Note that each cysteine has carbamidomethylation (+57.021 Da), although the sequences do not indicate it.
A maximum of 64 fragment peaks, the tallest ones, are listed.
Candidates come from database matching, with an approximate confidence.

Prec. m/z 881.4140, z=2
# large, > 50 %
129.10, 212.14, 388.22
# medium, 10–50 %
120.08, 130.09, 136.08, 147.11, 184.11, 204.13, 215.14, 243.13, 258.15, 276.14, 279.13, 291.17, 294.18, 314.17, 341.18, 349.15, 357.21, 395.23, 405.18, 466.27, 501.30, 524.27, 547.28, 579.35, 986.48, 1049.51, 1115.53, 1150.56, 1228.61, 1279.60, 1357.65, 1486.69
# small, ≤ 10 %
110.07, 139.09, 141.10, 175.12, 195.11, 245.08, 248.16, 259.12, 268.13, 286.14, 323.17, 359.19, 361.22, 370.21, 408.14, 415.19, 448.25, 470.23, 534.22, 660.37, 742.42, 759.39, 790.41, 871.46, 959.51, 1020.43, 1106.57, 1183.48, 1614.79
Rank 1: M[Oxidation]KEELEDEYLATFK 0.99
PTMs: oxidation on M1
Elemental formula: C78H120N16O28S
Intensity explained: 51%
Bonds covered: 13 of 13
Observed mass: 1760.813 Da
What each peak is: 147.11 -> y1, 294.18 -> y2, 395.23 -> y3, 466.27 -> y4, 579.35 -> y5, 742.42 -> y6, 871.46 -> y7, 986.48 -> y8, 1115.53 -> y9, 1228.61 -> y10, 1357.65 -> y11, 1486.69 -> y12, 1614.79 -> y13, 276.14 -> b2, 405.18 -> b3, 534.22 -> b4, 1020.43 -> b8, 1183.48 -> b9, 129.10 -> y1-18, 130.09 -> y1-17, 448.25 -> y4-18, 212.14 -> b2-64, 341.18 -> b3-64, 408.14 -> internal DEY, 120.08 -> Imm-F, 136.08 -> Imm-Y

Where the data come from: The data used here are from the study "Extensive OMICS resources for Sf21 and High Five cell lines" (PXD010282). Species in the dataset: Spodoptera frugiperda and Trichoplusia ni. The sample: strain: Sf21; material: cells; extract: tryptic peptides, high pH reversed-phase prefractionated; method: MaxQuant Andromeda peak list, HCD FTMS. The peptides result from digestion with trypsin. Fragments with a clear isotope pattern were recalculated as singly charged ions.